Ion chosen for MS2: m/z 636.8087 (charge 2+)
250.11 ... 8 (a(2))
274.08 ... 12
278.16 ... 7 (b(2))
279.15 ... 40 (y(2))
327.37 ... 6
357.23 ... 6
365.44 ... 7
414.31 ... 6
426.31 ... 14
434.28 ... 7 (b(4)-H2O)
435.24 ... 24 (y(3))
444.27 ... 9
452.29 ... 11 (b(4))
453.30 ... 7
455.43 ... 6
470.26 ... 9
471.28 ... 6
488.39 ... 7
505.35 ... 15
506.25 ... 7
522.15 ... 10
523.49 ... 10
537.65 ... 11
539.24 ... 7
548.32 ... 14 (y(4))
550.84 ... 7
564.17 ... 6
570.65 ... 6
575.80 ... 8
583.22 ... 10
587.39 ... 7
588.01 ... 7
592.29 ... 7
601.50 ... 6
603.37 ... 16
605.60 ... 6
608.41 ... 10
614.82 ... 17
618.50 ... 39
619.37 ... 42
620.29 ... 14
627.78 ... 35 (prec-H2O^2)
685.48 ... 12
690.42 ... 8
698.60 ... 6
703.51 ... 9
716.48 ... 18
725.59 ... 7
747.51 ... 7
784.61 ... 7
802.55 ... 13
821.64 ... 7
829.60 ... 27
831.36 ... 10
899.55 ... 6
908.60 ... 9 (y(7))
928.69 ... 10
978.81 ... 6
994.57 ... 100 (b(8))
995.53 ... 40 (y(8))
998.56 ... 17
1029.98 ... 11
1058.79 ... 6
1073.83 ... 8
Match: NYSSWSLRPY
Confidence: 0.98
Modifications: none
Molecular formula: C59H81N15O17
Mass error: +7.3 ppm
Intensity explained: 35%
Bond coverage: 6 of 9
Protein's organism: Myxococcus xanthus
Residues whose order the peaks leave open: N1-Y2, W5-S6, P9-Y10

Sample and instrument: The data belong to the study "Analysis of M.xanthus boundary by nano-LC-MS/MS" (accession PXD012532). Origin (species): Myxococcus xanthus DK 1622. Recorded for this sample: strain: DK1622; material: colony cells from interaction zone; medium: CTT agar (1.5%); pairing: wild type with wild type (non-boundary); genotype: wild type. Digest: trypsin. MS2 spectra: CID, acquired on LTQ Orbitrap Velos. The fragment scans are low resolution (about ±0.5 m/z).